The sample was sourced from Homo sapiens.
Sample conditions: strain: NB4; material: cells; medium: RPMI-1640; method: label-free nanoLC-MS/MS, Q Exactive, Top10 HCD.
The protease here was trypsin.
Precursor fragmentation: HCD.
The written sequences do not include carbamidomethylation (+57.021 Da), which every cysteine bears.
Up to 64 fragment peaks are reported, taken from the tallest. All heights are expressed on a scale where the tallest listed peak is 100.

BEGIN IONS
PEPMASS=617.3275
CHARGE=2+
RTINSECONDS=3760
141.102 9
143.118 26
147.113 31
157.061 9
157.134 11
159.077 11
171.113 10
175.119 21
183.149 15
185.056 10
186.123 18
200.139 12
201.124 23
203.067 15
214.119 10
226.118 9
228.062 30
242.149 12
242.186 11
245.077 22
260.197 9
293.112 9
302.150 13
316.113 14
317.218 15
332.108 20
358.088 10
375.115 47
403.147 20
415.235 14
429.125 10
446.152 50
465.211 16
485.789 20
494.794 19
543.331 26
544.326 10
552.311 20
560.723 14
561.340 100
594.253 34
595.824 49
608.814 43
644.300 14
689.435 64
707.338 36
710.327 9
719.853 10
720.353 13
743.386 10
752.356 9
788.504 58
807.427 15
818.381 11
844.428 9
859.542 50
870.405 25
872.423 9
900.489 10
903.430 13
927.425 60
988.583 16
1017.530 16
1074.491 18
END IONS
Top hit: (+43.01)-SDEAVKPFGLK (confidence 0.99)
Modified residues: carbamylation on the N-terminus
Elemental formula: C55H88N14O18
Precursor neutral mass: 1232.640 Da
Fragment ions:
147.113 → y1 +K
260.197 → y2 +L
317.218 → y3 +G
561.340 → y5 +PF
689.435 → y6 +K
788.504 → y7 +V
859.542 → y8 +A
988.583 → y9 +E
494.794 → y9++
552.311 → y10++ +D
375.115 → b3 +(+43.01)-SDE
446.152 → b4 +A
242.186 → y2-H2O
485.789 → y9-H2O++
228.062 → b2-H2O
752.356 → b7-H2O
608.814 → prec-NH3++
143.118 → internal-AV-CO
171.113 → internal-AV
245.077 → internal-DE
302.150 → internal-PFG
316.113 → internal-DEA
415.235 → internal-PFGL